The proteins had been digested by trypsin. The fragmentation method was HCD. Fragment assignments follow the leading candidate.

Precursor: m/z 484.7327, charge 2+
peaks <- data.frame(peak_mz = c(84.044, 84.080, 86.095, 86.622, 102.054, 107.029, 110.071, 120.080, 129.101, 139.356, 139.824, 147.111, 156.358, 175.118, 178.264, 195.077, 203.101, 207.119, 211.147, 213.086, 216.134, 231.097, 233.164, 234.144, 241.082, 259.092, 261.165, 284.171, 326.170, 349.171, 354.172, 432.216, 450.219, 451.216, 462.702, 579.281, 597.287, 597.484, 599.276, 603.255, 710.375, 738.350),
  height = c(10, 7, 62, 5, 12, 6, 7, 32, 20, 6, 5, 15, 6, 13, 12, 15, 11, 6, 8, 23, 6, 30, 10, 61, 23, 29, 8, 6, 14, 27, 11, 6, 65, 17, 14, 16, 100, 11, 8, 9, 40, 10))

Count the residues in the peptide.
It contains 8 residues.

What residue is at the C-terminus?
K = lysine.

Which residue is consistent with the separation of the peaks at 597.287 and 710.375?
Peak-to-peak difference 113.088; matches leucine or isoleucine (L/I), residue mass 113.084.

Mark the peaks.
y1 +K: 147.111
y2 +S: 234.144
y3 +D: 349.171
y4 +T: 450.219
y5 +F: 597.287
y6 +I: 710.375
b2 +EE: 259.092
y1-H2O: 129.101
y2-H2O: 216.134
y5-H2O: 579.281
b2-H2O: 241.082
a1: 102.054
a2: 231.097
Imm-E-H2O: 84.044
Imm-K-NH3: 84.080
Imm-L/I: 86.095
Imm-F: 120.080

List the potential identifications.
  EEIFTDSK [confident]